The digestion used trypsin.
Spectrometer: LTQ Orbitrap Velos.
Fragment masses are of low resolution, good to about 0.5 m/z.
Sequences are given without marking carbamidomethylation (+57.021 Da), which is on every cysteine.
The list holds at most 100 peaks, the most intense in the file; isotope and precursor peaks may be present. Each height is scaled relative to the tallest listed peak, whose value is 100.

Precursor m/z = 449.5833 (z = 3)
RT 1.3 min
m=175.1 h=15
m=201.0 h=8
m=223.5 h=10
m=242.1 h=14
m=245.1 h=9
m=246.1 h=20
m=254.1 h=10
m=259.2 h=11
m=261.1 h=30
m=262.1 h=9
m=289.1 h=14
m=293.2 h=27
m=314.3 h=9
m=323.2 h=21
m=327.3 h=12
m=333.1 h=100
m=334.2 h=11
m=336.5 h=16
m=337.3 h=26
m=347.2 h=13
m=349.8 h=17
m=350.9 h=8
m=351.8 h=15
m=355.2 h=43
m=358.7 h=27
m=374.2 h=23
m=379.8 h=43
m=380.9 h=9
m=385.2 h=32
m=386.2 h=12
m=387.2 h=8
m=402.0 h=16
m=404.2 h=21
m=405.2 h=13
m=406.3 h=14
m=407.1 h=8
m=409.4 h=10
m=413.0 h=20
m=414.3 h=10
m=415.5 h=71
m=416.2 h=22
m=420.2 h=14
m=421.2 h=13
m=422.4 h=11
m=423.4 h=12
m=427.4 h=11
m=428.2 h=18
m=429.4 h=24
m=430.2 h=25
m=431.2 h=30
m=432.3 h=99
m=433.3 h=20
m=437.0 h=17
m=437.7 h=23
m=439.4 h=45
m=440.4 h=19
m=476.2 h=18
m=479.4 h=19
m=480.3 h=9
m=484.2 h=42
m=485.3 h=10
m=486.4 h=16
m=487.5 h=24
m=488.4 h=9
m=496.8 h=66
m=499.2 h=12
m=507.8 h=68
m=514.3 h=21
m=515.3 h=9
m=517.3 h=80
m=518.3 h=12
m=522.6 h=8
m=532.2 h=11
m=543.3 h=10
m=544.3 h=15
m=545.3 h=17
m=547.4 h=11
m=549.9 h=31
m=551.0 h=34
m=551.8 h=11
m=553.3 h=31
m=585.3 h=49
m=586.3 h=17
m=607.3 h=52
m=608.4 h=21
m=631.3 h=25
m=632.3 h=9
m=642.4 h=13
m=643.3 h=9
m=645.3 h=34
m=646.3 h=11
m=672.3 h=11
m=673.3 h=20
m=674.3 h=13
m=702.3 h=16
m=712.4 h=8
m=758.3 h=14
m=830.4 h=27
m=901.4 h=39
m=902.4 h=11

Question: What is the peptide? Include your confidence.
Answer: AGIIEFAQALSAR
Probability correct: 0.99

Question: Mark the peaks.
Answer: 333.1 (y3) | 432.3 (y8++) | 517.3 (y5) | 507.8 (b10++) | 496.8 (y9++) | 355.2 (b4) | 484.2 (b5) | 901.4 (b9) | 645.3 (y6) | 553.3 (y10++) | 830.4 (b8) | 358.7 (y7++) | 631.3 (b6) | 323.2 (y6++) | 246.1 (y2) | 428.2 (y4-H2O) | 702.3 (b7) | 351.8 (b7++) | 175.1 (y1) | 242.1 (b3) | 518.3 (y5 isotope) | 902.4 (b9 isotope) | 646.3 (y6 isotope) | 485.3 (b5 isotope) | 632.3 (b6 isotope)